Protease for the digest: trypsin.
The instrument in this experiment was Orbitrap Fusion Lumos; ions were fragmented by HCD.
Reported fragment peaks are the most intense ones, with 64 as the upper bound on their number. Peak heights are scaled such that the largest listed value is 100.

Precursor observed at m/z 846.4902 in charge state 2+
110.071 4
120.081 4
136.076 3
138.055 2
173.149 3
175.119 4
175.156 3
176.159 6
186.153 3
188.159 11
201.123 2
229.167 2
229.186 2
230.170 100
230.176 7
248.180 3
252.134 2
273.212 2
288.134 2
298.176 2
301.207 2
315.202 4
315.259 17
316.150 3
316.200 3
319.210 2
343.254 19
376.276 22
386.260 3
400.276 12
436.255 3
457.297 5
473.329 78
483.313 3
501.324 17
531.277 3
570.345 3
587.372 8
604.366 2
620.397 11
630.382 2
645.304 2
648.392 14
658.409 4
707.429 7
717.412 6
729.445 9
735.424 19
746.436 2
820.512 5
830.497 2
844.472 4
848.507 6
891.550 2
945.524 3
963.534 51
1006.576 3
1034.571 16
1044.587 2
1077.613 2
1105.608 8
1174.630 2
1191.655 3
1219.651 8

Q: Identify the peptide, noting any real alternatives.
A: [+229.1629]-LGTFSLDAANPK[+229.1629]
Confidence: near certain, 99%

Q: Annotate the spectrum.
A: imm. F 120.081, internal SL 201.123, intact tag 230.170, a1 315.259, internal SLD 316.150, b1 343.254, y1 376.276, b2 400.276, y2 473.329, b3-18 483.313, b3 501.324, y3-17 570.345, y3 587.372, a4 620.397, b4-18 630.382, b4 648.392, y4 658.409, a5 707.429, b5-18 717.412, y5 729.445, b5 735.424, a6 820.512, b6-18 830.497, y6 844.472, b6 848.507, b7-18 945.524, b7 963.534, a8 1006.576, b8 1034.571, y8 1044.587, a9 1077.613, b9 1105.608, y9-17 1174.630, y9 1191.655, b10 1219.651

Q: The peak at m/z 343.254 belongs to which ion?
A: At m/z 343.254 the ion is b1, which denotes the first residue (L), charge 1+.